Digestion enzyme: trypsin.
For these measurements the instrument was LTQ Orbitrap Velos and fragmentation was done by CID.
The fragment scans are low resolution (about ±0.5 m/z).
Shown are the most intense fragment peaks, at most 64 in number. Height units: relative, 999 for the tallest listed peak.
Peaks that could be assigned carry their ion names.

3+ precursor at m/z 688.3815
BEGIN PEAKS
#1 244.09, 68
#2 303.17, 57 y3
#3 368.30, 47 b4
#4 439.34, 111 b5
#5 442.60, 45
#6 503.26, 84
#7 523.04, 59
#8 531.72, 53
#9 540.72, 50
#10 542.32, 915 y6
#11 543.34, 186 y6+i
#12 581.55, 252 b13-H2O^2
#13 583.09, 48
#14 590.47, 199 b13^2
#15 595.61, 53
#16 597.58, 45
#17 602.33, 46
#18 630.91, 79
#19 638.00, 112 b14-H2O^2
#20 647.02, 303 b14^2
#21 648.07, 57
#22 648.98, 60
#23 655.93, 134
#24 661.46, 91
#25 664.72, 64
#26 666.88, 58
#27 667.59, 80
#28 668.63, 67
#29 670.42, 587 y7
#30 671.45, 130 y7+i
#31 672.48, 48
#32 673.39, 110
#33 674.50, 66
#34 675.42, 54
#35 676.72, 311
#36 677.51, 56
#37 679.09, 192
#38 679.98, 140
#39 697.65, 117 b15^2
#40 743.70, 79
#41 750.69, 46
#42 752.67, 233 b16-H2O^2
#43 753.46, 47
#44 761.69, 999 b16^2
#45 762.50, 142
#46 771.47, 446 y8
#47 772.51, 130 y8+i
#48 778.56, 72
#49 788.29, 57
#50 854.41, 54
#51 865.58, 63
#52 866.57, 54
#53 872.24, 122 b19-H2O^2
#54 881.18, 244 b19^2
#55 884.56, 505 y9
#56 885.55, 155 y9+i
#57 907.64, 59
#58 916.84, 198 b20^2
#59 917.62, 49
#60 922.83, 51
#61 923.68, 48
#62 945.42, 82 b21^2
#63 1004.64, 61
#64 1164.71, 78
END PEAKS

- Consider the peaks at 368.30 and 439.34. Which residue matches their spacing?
  They sit 71.04 apart, and that matches alanine (A) (residue mass 71.04).

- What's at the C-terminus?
  Arginine (R)

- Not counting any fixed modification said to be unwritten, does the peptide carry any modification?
  No modification to report.

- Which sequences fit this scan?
  KPAAAPAEAVSSVITQPAAAGR 99%

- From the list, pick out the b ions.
  b4, b5, b13, b14, b15, b16, b19, b20 and b21.